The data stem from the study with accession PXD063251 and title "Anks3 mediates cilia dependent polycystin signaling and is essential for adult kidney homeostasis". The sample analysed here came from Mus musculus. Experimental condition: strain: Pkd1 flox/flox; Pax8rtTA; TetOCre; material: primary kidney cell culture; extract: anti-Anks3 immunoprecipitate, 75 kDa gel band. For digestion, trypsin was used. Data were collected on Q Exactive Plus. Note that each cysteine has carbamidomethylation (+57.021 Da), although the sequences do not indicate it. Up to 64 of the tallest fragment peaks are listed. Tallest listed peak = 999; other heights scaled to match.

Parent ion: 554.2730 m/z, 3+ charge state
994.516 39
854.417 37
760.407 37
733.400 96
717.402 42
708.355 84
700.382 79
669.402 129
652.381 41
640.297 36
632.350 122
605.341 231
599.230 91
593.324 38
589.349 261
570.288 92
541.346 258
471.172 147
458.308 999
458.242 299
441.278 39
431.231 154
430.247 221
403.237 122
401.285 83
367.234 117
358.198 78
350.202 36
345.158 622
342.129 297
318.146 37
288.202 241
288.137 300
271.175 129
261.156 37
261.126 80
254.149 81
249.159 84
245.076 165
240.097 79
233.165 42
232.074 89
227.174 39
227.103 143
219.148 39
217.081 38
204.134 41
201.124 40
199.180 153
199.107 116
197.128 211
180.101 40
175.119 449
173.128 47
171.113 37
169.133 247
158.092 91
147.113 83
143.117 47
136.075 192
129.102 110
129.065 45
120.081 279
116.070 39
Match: [Carbamyl]-IMGIPEDEQM[Oxidation]GLLR
Certainty: 65%
Competing matches: [Carbamyl]-IMGIP[Oxidation]EDEQMGLLR 25%
These differ only in where the modification sits.
Protein: Myosin-9 (Myh9, Q8VDD5)
Position in protein: 328-341
Taxon: Mus musculus
Fragment assignments (best match): 175.119 y1, 288.202 y2, 401.285 y3, 458.308 y4, 605.341 y5, 733.400 y6, 288.137 b2, 345.158 b3, 458.242 b4, 158.092 y1-NH3, 271.175 y2-NH3, 441.278 y4-NH3, 541.346 y5-CH4SO, 669.402 y6-CH4SO, 129.102 a1, 430.247 a4, 143.117 internal-GI-CO, 171.113 internal-GI, 199.107 internal-PE-CO, 199.180 internal-LL-CO, 217.081 internal-ED-CO, 227.103 internal-PE, 227.174 internal-LL, 245.076 internal-ED, 318.146 internal-M[Oxidation]GL, 342.129 internal-PED, 431.231 internal-M[Oxidation]GLL, 471.172 internal-PEDE, 599.230 internal-PEDEQ